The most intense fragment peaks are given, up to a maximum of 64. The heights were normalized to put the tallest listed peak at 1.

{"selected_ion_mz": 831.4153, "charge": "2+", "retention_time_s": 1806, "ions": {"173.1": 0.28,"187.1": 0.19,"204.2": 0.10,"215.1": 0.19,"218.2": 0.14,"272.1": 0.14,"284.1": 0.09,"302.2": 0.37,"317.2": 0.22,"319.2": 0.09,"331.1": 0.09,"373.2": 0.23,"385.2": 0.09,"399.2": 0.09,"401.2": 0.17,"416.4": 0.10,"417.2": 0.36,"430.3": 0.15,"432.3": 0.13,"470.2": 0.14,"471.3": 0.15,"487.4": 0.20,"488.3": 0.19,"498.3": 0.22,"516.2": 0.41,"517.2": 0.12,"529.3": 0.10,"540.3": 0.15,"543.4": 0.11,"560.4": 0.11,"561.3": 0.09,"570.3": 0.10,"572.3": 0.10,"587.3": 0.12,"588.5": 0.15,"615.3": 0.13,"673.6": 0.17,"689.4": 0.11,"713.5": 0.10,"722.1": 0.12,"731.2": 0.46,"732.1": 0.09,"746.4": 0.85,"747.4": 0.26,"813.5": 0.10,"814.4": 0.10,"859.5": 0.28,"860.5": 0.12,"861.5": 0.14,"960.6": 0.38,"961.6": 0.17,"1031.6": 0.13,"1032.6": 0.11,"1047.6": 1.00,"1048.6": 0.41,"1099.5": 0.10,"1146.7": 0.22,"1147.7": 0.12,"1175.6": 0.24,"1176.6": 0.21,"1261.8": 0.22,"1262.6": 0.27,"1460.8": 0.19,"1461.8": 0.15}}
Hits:
* VDGEDVSTIGSDAVVAK	very high
PTMs: none
Theoretical neutral mass: 1660.8156 Da
Error: +0.3 ppm
Explained intensity: 58%
Bond coverage: 13 of 16
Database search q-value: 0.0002
Stretches of unproven order: V1-D2, S11-D12, A16-K17
Ions assigned:
187.1	a2
215.1	b2
218.2	y2
272.1	b3
317.2	y3
373.2	a4
401.2	b4
416.4	y4
430.3	y9^2+
487.4	y5
498.3	b5-18
516.2	b5
517.2	b5 isotope
587.3	a6
615.3	b6
689.4	y7
746.4	y8
747.4	y8 isotope
859.5	y9
860.5	y9 isotope
960.6	y10
961.6	y10 isotope
1047.6	y11
1048.6	y11 isotope
1146.7	y12
1147.7	y12 isotope
1175.6	b12
1176.6	b12 isotope
1261.8	y13

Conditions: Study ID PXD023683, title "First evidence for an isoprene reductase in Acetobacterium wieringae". Conditions of this sample: organism: enrichment culture (Acetobacterium wieringae and Comamonas sp.); material: cells; medium: H2/bicarbonate minimal medium; treatment: no isoprene; time: 10 days. Proteins were cut into peptides with trypsin. The instrument in this experiment was Orbitrap Fusion Lumos; ions were fragmented by HCD. Fragment tolerance: 0.5 m/z.